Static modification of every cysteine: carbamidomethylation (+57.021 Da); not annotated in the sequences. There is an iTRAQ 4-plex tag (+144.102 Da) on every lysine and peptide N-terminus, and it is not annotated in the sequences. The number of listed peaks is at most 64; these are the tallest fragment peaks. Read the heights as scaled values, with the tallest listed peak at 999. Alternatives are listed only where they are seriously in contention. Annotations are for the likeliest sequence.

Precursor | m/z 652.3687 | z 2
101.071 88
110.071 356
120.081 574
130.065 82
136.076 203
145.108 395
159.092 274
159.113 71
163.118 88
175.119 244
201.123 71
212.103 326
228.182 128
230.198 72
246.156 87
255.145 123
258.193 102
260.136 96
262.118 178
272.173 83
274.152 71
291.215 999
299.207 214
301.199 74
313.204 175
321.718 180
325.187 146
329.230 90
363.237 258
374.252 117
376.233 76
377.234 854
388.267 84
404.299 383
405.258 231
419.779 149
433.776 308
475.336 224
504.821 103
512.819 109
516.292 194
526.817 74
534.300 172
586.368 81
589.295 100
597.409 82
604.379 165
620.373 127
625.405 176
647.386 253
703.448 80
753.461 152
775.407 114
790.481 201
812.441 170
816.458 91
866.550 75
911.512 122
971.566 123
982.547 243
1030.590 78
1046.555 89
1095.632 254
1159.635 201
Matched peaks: 175.119 -> y1 +R, 816.458 -> y8, 1030.590 -> y10 +TL, 274.152 -> b1 +E, 246.156 -> a1, 145.108 -> whole tag
Assignment: ETLTGELAGLR [75%]
Observed mass: 1302.723 Da

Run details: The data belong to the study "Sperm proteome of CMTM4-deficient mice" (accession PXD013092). Biological source: Mus musculus. Conditions of this sample: material: sperm; itraq mix: Cmtm4 knockout and wild type. Protease: trypsin. Data were collected on Q Exactive.